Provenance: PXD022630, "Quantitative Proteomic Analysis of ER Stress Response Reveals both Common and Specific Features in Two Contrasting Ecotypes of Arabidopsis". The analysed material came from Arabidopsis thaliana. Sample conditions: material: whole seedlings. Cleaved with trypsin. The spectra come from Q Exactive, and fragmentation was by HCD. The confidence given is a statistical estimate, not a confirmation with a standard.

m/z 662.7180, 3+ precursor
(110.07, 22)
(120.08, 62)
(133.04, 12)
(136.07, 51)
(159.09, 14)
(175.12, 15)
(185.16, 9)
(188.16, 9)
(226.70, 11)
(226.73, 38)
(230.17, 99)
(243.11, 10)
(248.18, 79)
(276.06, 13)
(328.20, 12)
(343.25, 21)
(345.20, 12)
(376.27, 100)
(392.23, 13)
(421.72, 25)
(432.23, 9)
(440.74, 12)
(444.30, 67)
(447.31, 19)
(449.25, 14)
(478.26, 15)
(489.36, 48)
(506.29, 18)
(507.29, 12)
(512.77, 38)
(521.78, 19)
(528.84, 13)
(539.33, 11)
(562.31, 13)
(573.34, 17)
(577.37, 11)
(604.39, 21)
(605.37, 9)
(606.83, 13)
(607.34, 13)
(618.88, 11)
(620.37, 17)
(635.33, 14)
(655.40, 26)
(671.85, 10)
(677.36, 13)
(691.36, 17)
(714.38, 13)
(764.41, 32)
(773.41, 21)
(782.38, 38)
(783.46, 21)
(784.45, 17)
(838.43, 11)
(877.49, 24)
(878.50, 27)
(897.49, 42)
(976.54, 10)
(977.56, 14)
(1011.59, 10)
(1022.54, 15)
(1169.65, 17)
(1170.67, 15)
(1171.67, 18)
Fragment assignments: 376.27 y1+, 489.36 y2+, 604.39 y3+, 764.41 y4+, 877.49 y5+, 343.25 b1+, 444.30 b2+, 655.40 b4+, 783.46 b5+, 897.49 b6+, 714.38 y10-H2O++, 133.04 C(cam) immonium, 230.17 tag ion, 784.45 b5+ iso1, 878.50 y5+ iso1
Hits: {"(tmt)-ITPNQNIVLC(cam)DIK(tmt)": 0.99}
Molecular formula: C82[13C]8H154N20[15N]2O25S | Monoisotopic mass: 1985.1385 Da | Intensity explained: 39% | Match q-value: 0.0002 | Precursor neutral mass: 1985.132 Da